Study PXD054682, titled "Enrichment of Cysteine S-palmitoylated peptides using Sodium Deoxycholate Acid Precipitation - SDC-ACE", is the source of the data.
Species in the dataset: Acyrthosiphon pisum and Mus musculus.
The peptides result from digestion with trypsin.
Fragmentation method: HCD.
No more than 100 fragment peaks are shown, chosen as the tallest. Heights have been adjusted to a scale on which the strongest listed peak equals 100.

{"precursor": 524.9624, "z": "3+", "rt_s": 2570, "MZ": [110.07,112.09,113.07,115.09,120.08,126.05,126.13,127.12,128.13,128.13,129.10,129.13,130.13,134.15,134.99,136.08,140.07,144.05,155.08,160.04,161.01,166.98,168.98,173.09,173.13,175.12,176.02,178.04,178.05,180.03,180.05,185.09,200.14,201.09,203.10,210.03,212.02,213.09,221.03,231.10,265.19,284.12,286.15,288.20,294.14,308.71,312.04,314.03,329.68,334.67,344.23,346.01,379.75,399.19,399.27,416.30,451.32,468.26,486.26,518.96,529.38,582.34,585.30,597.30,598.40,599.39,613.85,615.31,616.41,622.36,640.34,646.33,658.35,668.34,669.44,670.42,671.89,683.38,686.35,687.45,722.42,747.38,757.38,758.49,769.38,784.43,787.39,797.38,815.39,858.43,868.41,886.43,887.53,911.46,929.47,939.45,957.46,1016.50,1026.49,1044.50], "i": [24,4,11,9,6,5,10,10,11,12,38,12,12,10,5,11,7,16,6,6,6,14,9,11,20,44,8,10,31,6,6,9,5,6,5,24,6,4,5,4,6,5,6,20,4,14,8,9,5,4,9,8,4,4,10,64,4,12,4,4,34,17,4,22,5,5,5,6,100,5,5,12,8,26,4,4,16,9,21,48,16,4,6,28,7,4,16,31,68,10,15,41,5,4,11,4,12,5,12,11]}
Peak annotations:
- 175.12: y1
- 288.20: y2
- 416.30: y3
- 529.38: y4
- 265.19: y4++
- 616.41: y5
- 308.71: y5++
- 687.45: y6
- 344.23: y6++
- 758.49: y7
- 379.75: y7++
- 887.53: y8
- 622.36: y11++
- 671.89: y12++
- 722.42: y13++
- 231.10: b2
- 486.26: b4
- 615.31: b5
- 686.35: b6
- 815.39: b7
- 886.43: b8
- 957.46: b9
- 1044.50: b10
- 399.27: y3-NH3
- 200.14: y3-NH3++
- 598.40: y5-H2O
- 599.39: y5-NH3
- 669.44: y6-H2O
- 670.42: y6-NH3
- 613.85: y11-NH3++
- 213.09: b2-H2O
- 468.26: b4-H2O
- 597.30: b5-H2O
- 668.34: b6-H2O
- 334.67: b6-H2O++
- 797.38: b7-H2O
- 399.19: b7-H2O++
- 868.41: b8-H2O
- 939.45: b9-H2O
- 1026.49: b10-H2O
- 203.10: a2
- 658.35: a6
- 787.39: a7
- 858.43: a8
- 929.47: a9
- 1016.50: a10
- 518.96: precursor-H2O+++
- 173.09: internal EA-CO
- 201.09: internal EA
- 286.15: internal RE
- 112.09: imm(R-NH3)
Call: ETVREAEAASIKIR 0.99
Elemental formula: C66H117N21O23
Calculated mass: 1571.8631 Da
Error: +1.4 ppm
Matched intensity: 63%
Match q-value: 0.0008
Protein match: Vinculin (Vcl, Q64727)
Neutral mass: 1571.865 Da